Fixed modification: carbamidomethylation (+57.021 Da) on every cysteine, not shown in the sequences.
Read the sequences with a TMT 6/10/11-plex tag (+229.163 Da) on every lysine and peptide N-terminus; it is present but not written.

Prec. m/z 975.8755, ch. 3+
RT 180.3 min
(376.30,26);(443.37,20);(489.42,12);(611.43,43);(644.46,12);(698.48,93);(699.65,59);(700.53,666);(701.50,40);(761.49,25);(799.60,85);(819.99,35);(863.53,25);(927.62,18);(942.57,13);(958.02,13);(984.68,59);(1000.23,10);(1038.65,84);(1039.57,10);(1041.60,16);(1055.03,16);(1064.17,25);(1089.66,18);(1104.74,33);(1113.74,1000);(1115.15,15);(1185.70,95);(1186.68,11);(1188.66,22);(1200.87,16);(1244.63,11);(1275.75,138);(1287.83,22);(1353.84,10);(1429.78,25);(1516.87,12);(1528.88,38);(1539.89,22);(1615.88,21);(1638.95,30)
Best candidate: VNPASPSGVFPASVVSSEGQVPNLK (prob. 99%)
PTMs: only the fixed ones
Cleavages seen: 16 of 24
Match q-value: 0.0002
Species: Homo sapiens
Neutral mass: 2924.605 Da
Interpreted peaks:
376.30 → y1
489.42 → y2
700.53 → y4
799.60 → y5
927.62 → y6
984.68 → y7
1113.74 → y8
1287.83 → y10
443.37 → b2
611.43 → b4
698.48 → b5
1038.65 → b9
1185.70 → b10
1353.84 → b12
1539.89 → b14
1638.95 → b15
819.99 → b15++
863.53 → b16++
1064.17 → b20++
1275.75 → b24++
761.49 → b14-H2O++
1104.74 → b21-H2O++
701.50 → y4 isotope
1039.57 → b9 isotope
1186.68 → b10 isotope

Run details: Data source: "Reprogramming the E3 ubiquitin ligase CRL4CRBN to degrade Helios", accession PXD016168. Source species: Homo sapiens. Experimental condition: run type: fraction series; strain: Jurkat; material: cells; health: T-cell acute lymphoblastic leukemia cell line; time: 4 hours; tmt channels: vehicle (DMSO) x3, ALV1 1 µM, ALV2 1 µM; fraction: 16. The peptides result from digestion with trypsin. Data were collected with CID fragmentation on Orbitrap Fusion Lumos. MS2 resolution: low (0.5 m/z tolerance).